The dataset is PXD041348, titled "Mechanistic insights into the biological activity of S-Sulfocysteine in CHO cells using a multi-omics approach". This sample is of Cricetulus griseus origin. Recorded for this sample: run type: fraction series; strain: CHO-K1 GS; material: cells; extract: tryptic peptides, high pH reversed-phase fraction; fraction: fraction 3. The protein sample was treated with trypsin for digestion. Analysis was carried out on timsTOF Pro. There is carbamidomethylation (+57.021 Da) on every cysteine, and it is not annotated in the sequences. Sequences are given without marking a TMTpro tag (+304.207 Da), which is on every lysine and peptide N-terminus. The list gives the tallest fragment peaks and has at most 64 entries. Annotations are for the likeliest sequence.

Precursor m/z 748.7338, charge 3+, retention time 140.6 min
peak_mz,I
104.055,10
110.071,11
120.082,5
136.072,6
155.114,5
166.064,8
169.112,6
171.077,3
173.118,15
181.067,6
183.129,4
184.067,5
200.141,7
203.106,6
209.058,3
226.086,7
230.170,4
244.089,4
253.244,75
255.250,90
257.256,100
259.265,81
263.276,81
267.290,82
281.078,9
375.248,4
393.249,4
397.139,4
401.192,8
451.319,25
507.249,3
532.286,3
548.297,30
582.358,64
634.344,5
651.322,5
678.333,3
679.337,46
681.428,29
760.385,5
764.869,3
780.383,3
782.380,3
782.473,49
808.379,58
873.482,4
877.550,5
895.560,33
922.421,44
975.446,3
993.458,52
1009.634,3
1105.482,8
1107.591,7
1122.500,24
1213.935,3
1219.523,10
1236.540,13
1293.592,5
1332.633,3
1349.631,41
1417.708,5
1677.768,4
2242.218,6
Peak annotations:
- 451.319: y1
- 582.358: y2
- 681.428: y3
- 782.473: y4
- 895.560: y5
- 548.297: b3
- 679.337: b4
- 808.379: b5
- 922.421: b6
- 993.458: b7
- 1122.500: b8
- 1236.540: b9
- 1349.631: b10
- 877.550: y5-H2O
- 975.446: b7-H2O
- 1105.482: b8-NH3
- 1219.523: b9-NH3
- 780.383: a5
Best candidate: AGDMENAENILTVMK
Conf.: 99%
Source protein: Leucine-rich PPR motif-containing protein, mitochondrial (Lrpprc, G3GV47); Taxon: Cricetulus griseus; Order taken from the database: A1-D3